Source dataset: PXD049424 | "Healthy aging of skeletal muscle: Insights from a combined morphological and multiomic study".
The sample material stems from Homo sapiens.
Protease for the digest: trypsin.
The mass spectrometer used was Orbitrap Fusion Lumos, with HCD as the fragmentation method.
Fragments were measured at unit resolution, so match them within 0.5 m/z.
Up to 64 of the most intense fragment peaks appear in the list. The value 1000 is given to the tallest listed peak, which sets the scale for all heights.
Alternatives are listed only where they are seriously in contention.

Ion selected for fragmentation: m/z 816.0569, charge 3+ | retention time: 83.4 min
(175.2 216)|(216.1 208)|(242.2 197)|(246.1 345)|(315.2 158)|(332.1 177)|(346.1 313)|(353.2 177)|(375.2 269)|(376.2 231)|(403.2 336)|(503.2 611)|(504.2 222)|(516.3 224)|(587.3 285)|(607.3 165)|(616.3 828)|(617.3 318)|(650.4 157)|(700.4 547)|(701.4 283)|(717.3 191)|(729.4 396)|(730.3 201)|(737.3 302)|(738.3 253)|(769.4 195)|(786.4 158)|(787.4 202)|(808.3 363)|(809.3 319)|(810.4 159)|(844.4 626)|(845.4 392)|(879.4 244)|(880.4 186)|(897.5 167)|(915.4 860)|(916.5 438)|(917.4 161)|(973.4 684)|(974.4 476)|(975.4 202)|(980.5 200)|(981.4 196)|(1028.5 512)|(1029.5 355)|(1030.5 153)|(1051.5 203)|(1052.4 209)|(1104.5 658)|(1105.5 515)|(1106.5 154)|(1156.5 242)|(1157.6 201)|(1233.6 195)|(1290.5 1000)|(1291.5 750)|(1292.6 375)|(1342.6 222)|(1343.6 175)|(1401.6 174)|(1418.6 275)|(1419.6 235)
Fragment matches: y1 (175.2), b2 (242.2), y2 (246.1), b3-H2O (353.2), y3 (375.2), y4 (503.2), y4 iso1 (504.2), b5 (587.3), b11 2+ (607.3), y5 (616.3), b6 (700.4), b6 iso1 (701.4), y6 (729.4), y6 iso1 (730.3), b13 2+ (737.3), b7 (769.4), y7 (844.4), y7 iso1 (845.4), b8-H2O (879.4), b8 (897.5), y8 (973.4), y8 iso1 (974.4), b9 (1028.5), b9 iso1 (1029.5), y9 (1104.5), y9 iso1 (1105.5), b10 (1156.5), b10 iso1 (1157.6), y10 (1233.6), y11 (1290.5), y11 iso1 (1291.5), b12 (1342.6), b12 iso1 (1343.6), y12-NH3 (1401.6), y12 (1418.6), y12 iso1 (1419.6)
Leading candidate: KLETDIS(-h2o)QMQGEMEDILQEAR
Assignment confidence: more likely than not